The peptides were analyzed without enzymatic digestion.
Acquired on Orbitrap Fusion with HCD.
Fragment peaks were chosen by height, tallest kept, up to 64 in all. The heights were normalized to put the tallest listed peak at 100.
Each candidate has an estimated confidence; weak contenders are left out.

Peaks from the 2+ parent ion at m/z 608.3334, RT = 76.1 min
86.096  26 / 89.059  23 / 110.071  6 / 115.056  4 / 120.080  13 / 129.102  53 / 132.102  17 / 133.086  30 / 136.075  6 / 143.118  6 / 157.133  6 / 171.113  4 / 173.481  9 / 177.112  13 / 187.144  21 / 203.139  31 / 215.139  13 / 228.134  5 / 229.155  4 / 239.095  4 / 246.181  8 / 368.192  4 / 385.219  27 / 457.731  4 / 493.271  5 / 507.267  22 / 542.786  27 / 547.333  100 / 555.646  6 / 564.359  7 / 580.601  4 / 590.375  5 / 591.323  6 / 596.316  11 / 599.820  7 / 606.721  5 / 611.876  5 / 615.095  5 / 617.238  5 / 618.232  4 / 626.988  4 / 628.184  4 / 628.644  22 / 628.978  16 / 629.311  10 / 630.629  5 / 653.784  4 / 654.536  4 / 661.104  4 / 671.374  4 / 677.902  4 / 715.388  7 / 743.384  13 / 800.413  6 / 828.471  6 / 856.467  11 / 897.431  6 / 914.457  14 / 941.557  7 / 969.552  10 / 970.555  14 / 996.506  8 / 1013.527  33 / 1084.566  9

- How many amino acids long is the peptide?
  The peptide has 11 residues.

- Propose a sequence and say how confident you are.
  TLLNTQENVAL - 99%

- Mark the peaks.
  86.096: immonium L/I | 132.102: y1 | 187.144: a2 | 203.139: y2 | 215.139: b2 | 599.820: parent-NH3++ | 671.374: b6 | 800.413: b7 | 897.431: b8-NH3 | 914.457: b8 | 996.506: b9-NH3 | 1013.527: b9 | 1084.566: b10
Another precursor seems to contribute: RLDPNFLLKV/2 at m/z 607.87, with 246.181: y2 | 385.219: b3 | 596.316: b5 | 743.384: b6 | 856.467: b7 | 969.552: b8